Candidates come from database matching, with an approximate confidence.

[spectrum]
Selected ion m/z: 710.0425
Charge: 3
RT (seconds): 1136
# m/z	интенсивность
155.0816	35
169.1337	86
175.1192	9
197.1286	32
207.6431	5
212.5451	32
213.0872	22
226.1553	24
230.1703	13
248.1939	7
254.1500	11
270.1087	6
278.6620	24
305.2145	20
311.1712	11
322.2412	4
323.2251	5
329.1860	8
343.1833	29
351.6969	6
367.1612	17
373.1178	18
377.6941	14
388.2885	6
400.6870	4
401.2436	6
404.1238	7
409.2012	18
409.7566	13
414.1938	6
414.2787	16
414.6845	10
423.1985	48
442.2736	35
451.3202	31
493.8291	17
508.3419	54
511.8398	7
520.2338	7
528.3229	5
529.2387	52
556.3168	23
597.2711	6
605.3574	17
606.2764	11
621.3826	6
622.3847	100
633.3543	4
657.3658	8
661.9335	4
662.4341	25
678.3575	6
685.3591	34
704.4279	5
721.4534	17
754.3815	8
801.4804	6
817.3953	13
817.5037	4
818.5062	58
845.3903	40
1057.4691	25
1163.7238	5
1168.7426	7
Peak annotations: 451.3202 (y1 +K[+304.2071]); 508.3419 (y2 +G); 622.3847 (y3 +N); 721.4534 (y4 +V); 818.5062 (y5 +P); 409.7566 (y5²⁺); 442.2736 (b1 +[+304.2071]-H); 556.3168 (b2 +N); 278.6620 (b2²⁺); 685.3591 (b3 +E); 343.1833 (b3²⁺); 845.3903 (b4 +C[+57.0215]); 423.1985 (b4²⁺); 1057.4691 (b6 +PD); 529.2387 (b6²⁺); 606.2764 (b8²⁺ +PG); 605.3574 (y3-NH3); 704.4279 (y4-NH3); 801.4804 (y5-NH3); 401.2436 (y5-NH3²⁺); 414.1938 (b4-H2O²⁺); 414.6845 (b4-NH3²⁺); 520.2338 (b6-H2O²⁺); 597.2711 (b8-H2O²⁺); 414.2787 (a1); 528.3229 (a2); 657.3658 (a3); 817.3953 (a4); 155.0816 (internal PG); 169.1337 (internal VP-CO); 197.1286 (internal VP); 213.0872 (internal PD); 254.1500 (internal PGV); 270.1087 (internal DPG); 311.1712 (internal PVN); 367.1612 (internal PDPG); 373.1178 (internal C[+57.0215]PD); 404.1238 (internal NEC[+57.0215]); 305.2145 (cleaved tag)
Interpretation: [+304.2071]-HNEC[+57.0215]PDPGVPVNGK[+304.2071] - 99%
Mods: a TMTpro tag on the N-terminus, carbamidomethylation on C4 and a TMTpro tag on K14 | Molecular formula: C79[13C]14H148N22[15N]4O28S | Calculated monoisotopic mass: 2127.1028 Da | Error: +1.3 ppm | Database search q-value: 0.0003 | Organism: Rattus norvegicus | Measured neutral mass: 2127.106 Da | Order taken from the database: P5-D6, P7-G8

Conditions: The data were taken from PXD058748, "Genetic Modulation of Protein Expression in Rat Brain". Material from Rattus norvegicus was analysed. The protease used was trypsin. How were the spectra acquired? On Orbitrap Fusion, using HCD.